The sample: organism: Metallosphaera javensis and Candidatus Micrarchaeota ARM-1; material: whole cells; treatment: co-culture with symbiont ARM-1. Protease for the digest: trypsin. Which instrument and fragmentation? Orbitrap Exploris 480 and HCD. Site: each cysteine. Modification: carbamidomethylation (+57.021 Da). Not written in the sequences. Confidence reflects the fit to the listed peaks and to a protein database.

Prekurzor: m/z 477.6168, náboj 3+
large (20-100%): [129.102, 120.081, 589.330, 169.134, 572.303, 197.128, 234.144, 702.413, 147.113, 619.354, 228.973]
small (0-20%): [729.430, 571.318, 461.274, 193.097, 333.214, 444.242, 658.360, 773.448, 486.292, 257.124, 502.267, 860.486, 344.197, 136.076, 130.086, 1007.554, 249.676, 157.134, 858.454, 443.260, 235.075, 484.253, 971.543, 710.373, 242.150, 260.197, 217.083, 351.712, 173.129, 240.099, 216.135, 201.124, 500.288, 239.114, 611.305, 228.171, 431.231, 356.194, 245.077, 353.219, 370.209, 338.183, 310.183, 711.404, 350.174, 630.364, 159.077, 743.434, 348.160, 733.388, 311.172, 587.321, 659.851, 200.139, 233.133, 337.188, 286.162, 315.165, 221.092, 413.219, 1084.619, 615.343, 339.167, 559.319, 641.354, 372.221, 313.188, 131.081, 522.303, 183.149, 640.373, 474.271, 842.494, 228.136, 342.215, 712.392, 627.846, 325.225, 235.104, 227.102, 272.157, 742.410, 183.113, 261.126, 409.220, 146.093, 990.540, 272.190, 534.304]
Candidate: VKPVFSAIQQVSK
Reliability: 99%
Chemical formula: C66H111N17O18
Theoretical neutral mass: 1429.8293 Da
Backbone bonds with an ion: 11 of 12
Fragment assignments:
120.081 imm. F
129.102 y1-H2O
130.086 y1-NH3
147.113 y1
216.135 y2-H2O
228.171 b2
234.144 y2
286.162 y5-H2O++
313.188 AIQ internal
315.165 QVS internal
325.225 b3
333.214 y3
344.197 PVF internal
351.712 y6++
356.194 QQV internal
370.209 IQQ internal
431.231 PVFS internal
443.260 y4-H2O
444.242 y4-NH3
461.274 y4
502.267 PVFSA internal
571.318 y5-H2O
572.303 y5-NH3
589.330 y5
702.413 y6
729.430 b7
773.448 y7
860.486 y8
1007.554 y9